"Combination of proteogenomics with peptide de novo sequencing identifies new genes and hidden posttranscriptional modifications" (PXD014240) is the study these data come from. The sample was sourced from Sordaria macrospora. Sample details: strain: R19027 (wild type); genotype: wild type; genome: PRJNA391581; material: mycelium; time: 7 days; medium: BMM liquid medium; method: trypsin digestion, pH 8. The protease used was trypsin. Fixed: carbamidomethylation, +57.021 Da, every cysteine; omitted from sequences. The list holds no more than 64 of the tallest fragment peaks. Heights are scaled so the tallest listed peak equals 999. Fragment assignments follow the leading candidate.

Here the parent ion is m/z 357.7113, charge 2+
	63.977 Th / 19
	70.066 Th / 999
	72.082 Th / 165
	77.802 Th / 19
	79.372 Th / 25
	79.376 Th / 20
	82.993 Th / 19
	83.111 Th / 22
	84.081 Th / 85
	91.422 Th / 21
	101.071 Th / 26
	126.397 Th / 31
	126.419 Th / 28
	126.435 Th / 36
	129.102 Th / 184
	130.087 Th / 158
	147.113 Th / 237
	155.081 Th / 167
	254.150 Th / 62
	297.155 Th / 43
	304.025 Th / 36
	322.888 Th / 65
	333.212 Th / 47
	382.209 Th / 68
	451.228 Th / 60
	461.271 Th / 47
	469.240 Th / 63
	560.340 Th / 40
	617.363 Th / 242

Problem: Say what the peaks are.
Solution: y1 at 147.113, y3 at 333.212, y4 at 461.271, y5 at 560.340, y6 at 617.363, b2 at 155.081, b3 at 254.150, b4 at 382.209, b5 at 469.240, y1-H2O at 129.102, y1-NH3 at 130.087, b5-H2O at 451.228, immonium P at 70.066, immonium V at 72.082, immonium K-NH3 at 84.081, immonium Q at 101.071

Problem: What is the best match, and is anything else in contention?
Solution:
1) PGVQSVK	99%